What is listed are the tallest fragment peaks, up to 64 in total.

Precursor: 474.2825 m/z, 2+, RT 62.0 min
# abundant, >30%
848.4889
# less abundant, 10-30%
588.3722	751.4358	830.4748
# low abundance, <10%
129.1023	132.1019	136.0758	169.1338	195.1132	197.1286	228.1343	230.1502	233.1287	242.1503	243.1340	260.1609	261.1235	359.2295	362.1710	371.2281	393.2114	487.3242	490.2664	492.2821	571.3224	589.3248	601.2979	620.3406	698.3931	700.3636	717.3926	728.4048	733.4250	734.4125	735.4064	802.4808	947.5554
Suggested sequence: VPYTKVQL
Assignment confidence: 99%
Molecular formula: C45H74N10O12
Calculated mass: 946.5488 Da
Bonds covered: 7 of 7
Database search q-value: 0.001
Observed mass: 946.550 Da
Order not shown by the fragments: none
Fragment annotation: y1 (132.10), y2 (260.16), y3 (359.23), y4 (487.32), y5 (588.37), y6 (751.44), y7 (848.49), b2 (197.13), y2-H2O (242.15), y2-NH3 (243.13), y6-H2O (733.43), y6-NH3 (734.41), y7-H2O (830.47), b5-H2O (571.32), a2 (169.13), precursor (947.56), int(VQ) (228.13), int(TK) (230.15), int(PY-CO) (233.13), int(PY) (261.12), int(PYT) (362.17), int(YTK) (393.21), int(PYTK) (490.27), int(YTKV) (492.28), int(PYTKVQ) (717.39), imm Y (136.08)

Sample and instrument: Origin (species): Homo sapiens. Conditions of this sample: material: primary tumor tissue (colon); clinical group: colorectal adenocarcinoma; extract: HLA class I peptides (W6/32 immunoprecipitation). The analysis was done without digesting the sample with a protease. Mass spectrometer: Orbitrap Ascend.